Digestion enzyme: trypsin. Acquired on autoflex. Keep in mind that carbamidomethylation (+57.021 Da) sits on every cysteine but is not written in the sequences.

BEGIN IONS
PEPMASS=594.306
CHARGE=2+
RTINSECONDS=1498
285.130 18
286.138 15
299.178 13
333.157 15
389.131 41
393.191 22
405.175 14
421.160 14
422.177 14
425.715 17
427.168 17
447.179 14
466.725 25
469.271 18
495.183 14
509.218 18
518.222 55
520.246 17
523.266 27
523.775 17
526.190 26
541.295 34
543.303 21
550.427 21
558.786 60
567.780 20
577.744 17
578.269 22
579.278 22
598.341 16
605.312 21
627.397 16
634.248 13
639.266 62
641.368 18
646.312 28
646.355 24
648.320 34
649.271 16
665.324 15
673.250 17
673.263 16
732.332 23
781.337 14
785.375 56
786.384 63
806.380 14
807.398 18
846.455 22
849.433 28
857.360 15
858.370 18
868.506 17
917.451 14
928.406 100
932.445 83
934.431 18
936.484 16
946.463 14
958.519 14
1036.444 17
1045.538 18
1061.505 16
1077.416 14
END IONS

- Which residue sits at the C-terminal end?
  The residue is lysine (K).

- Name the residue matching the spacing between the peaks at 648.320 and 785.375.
  The distance between the peaks is 137.055, which fits the residue mass of histidine (H), 137.059.

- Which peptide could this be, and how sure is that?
  AAIFHSDDALK
Match confidence: secure, 99%

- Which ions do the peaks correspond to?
    648.320 y6+
  785.375 y7+
  393.191 y7++
  932.445 y8+
  466.725 y8++
  1045.538 y9+
  523.266 y9++
  558.786 y10++
  928.406 b9+
  389.131 int(SDDA)

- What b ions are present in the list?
  b9.

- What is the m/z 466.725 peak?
  The ion observed at m/z 466.725 is y8++. It represents the last 8 residues (FHSDDALK), charge 2+.

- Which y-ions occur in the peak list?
  y6, y7, y8, y9 and y10.